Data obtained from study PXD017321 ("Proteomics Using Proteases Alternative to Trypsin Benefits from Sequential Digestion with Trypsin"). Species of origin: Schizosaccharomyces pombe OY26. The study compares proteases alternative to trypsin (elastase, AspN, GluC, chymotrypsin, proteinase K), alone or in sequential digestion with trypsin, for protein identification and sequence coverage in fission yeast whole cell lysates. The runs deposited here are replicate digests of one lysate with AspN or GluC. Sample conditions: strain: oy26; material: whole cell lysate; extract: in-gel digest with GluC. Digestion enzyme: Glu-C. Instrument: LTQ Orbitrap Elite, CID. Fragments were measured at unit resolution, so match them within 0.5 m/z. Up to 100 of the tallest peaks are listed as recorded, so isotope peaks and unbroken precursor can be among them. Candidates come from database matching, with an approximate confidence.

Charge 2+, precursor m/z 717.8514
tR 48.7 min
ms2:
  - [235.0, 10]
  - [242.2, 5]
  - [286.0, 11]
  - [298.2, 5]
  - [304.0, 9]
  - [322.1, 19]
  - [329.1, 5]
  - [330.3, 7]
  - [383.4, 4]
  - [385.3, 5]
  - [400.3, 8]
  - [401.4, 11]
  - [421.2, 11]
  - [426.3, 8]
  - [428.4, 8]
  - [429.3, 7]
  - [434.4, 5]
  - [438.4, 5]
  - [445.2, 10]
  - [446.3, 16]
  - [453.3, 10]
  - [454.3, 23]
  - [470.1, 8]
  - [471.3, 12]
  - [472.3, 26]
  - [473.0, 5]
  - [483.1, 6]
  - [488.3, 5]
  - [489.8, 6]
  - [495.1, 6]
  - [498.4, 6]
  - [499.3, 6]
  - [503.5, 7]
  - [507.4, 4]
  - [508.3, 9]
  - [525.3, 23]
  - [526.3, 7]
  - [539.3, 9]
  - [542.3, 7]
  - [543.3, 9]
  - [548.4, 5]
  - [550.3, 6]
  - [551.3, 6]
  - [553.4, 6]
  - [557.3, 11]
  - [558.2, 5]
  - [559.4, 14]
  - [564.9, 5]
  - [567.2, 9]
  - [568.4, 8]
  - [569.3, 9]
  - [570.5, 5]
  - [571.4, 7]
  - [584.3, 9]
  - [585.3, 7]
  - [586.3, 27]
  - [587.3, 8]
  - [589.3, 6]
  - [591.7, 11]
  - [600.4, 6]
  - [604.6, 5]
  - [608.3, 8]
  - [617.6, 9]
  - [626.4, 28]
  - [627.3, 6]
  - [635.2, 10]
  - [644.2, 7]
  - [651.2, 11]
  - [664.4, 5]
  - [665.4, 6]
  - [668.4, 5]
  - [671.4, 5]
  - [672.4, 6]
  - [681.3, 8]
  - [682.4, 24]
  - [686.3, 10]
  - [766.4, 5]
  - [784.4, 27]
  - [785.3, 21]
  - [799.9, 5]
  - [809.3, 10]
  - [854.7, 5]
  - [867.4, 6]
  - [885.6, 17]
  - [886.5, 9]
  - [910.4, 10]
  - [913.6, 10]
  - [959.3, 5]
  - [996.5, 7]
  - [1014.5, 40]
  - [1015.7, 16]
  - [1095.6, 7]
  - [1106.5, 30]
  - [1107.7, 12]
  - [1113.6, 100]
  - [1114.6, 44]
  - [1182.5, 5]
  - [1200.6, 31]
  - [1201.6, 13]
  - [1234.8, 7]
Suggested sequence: AEKPVTSATEVSSE - very high
Mods: none | Theoretical neutral mass: 1433.6886 Da | Precursor error: -0.2 ppm | Matched intensity: 50% | Cleavages seen: 10 of 13 | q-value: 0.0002 | Protein's organism: Schizosaccharomyces pombe | Observed mass: 1433.688 Da | Order not fixed by the main ion series: E2-K3, S7-A8, S13-E14
Peaks accounted for:
235.0	y2
322.1	y3
329.1	b3
421.2	y4
426.3	b4
507.4	b5-H2O
508.3	b5-NH3
525.3	b5
526.3	b5 M+1
550.3	y5
557.3	b11^2
608.3	b6-H2O
626.4	b6
627.3	b6 M+1
651.2	y6
682.4	y13^2
766.4	b8-H2O
784.4	b8
809.3	y8
867.4	b9-H2O
885.6	b9
886.5	b9 M+1
910.4	y9
996.5	b10-H2O
1014.5	b10
1095.6	b11-H2O
1106.5	y11
1107.7	y11 M+1
1113.6	b11
1114.6	b11 M+1
1182.5	b12-H2O
1200.6	b12
1201.6	b12 M+1